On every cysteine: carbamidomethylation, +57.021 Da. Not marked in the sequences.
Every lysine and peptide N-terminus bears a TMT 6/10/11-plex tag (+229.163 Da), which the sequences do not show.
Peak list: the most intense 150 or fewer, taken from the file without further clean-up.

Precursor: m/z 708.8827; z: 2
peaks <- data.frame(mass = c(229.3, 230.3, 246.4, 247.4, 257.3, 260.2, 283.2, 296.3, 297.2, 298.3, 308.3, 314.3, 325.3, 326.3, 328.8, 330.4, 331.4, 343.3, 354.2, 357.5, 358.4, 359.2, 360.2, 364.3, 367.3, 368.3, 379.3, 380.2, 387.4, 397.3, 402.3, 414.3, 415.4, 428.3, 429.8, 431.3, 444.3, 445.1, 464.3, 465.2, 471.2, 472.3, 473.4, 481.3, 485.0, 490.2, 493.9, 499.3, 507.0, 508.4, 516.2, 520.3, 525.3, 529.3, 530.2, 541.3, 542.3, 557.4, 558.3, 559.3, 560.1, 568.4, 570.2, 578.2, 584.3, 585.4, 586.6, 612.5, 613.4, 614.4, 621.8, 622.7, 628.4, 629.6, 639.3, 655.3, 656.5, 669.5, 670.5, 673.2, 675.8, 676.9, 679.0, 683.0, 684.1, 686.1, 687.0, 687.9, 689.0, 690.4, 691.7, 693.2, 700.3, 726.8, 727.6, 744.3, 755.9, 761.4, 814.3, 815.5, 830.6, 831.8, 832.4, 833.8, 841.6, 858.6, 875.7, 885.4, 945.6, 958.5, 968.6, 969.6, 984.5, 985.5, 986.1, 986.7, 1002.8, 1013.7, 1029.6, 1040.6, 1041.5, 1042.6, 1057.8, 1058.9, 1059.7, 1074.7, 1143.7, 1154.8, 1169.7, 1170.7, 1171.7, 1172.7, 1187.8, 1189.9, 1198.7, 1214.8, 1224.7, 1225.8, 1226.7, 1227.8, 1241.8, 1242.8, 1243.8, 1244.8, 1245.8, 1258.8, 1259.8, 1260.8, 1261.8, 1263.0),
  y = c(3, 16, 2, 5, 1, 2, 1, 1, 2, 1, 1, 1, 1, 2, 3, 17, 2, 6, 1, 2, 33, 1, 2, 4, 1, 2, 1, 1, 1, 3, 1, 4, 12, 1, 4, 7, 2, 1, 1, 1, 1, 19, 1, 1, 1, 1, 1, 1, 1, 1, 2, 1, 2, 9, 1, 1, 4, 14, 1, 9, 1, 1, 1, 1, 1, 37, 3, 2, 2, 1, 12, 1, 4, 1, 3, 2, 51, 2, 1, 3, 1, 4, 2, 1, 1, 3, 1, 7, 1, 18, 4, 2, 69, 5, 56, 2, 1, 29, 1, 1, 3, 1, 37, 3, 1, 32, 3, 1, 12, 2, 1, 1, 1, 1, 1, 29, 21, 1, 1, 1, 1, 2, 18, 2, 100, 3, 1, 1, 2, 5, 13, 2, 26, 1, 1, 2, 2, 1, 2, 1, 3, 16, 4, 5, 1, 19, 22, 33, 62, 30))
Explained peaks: 330.4 a1 | 343.3 y3-NH3 | 358.4 b1 | 359.2 b1 13C | 360.2 y3 | 397.3 b2-H2O | 414.3 y4-NH3 | 415.4 b2 | 431.3 y4 | 444.3 a3 | 472.3 b3 | 473.4 b3 13C | 542.3 y5-NH3 | 557.4 a4 | 559.3 y5 | 560.1 y5 13C | 585.4 b4 | 656.5 b5 | 690.4 y6 | 700.3 prec-H2O^2+ | 727.6 b6 | 761.4 y7 | 830.6 a7 | 832.4 y8 | 858.6 b7 | 945.6 y9 | 986.7 b8 | 1002.8 y10 | 1042.6 y11-NH3 | 1057.8 b9 | 1058.9 b9 13C | 1059.7 y11 | 1171.7 b10 | 1172.7 b10 13C | 1242.8 b11 | 1243.8 b11 13C
Sequence: QGGLAAMQANAR
Conf.: 99%
Modified residues: only the fixed ones
Molecular formula: C55[13C]4H102N19[15N]O18S
Precursor mass error: +0.2 ppm
Intensity explained: 63%
Cleavages seen: 11 of 11
Protein match: Phosphoserine aminotransferase (PAPYR_1542, A0ABQ8URU9)
Location: 265-276
Order taken from the database: none

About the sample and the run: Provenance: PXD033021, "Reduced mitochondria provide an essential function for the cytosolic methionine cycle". Origin (species): Paratrimastix pyriformis. The proteins underwent trypsin digestion. Run on Orbitrap Fusion, fragmented with CID. Expect fragment mass errors of up to 0.5 m/z.